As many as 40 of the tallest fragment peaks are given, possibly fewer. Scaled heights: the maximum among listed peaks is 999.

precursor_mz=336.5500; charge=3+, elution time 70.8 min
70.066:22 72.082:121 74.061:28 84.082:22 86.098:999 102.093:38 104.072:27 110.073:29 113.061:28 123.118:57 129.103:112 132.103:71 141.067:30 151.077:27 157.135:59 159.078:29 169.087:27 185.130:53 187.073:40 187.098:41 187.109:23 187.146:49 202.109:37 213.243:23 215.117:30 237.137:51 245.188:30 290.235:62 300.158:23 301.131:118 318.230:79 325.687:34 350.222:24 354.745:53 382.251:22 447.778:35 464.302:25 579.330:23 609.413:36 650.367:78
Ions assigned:
| m/z | ion |
|---|---|
| 132.103 | y1 +L |
| 245.188 | y2 +I |
| 382.251 | y3 +H |
| 609.413 | y5 +KV |
| 354.745 | y6 2+ +V |
| 447.778 | y8 2+ +AD |
| 185.130 | b2 +LA |
| 300.158 | b3 +D |
| 157.135 | a2 |
| 159.078 | AD-CO internal |
| 187.073 | AD internal |
| 237.137 | VH internal |
| 350.222 | VHI internal |
| 464.302 | VKVH internal |
| 72.082 | Imm-V |
| 84.082 | Imm-K-NH3 |
| 86.098 | Imm-L/I |
| 110.073 | Imm-H |
Assignment: LADVKVHIL (99%)
Monoisotopic mass: 1006.6175 Da | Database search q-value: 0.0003 | Protein match: RNA-binding protein PNO1 (PNO1, Q9NRX1) | Position in protein: 204-212

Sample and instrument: The sample derives from Homo sapiens. Recorded for this sample: strain: HAP1; material: cultured cells; extract: HLA class I immunopeptides (W6/32 immunoprecipitation). No protease was added before measurement. Precursors were fragmented using HCD; instrument: Q Exactive HF.